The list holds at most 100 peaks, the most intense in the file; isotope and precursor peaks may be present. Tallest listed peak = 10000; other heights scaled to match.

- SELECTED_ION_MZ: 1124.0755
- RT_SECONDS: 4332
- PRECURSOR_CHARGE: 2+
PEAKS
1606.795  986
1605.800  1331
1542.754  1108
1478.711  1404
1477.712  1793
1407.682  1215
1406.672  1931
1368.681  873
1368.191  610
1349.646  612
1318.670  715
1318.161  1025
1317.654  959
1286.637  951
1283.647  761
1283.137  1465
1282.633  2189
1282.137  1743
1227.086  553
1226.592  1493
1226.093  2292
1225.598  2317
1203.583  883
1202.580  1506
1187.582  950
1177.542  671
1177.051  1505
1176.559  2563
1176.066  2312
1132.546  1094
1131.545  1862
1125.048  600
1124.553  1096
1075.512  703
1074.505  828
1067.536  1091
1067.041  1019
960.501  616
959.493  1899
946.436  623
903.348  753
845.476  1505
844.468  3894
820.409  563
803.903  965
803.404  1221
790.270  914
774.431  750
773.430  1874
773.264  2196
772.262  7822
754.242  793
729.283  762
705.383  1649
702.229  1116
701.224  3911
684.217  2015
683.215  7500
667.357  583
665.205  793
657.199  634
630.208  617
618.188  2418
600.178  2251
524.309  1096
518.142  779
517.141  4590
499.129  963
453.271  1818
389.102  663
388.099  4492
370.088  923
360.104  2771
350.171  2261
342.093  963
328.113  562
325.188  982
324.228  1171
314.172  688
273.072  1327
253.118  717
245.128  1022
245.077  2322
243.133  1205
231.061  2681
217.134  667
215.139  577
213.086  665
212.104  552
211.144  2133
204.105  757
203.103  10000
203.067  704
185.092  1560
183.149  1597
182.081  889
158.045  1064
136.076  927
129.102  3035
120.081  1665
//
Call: GKMQGSLEDQIVAANPLLEAY
P(correct): 90%
Precursor mass error: +5.0 ppm
Bonds covered: 8 of 20
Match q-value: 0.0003
Ion assignments: 136.08: imm(Y), 182.08: y1, 253.12: y2, 705.38: y6, 820.41: b16(2+), 946.44: b9, 1074.51: b10, 1075.51: b10 isotope, 1187.58: b11, 1286.64: b12, 1542.75: b15

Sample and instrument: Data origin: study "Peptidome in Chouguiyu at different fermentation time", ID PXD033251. The material is from Siniperca chuatsi. Sample details: material: fermented fish (Chouguiyu); treatment: spontaneous fermentation; time: 8 days fermentation; extract: peptide extract (0.01 M HCl, ethanol deproteinised). The peptides were not produced by a protease digestion step. The fragmentation method was HCD, and the measurements were made on Q Exactive HF.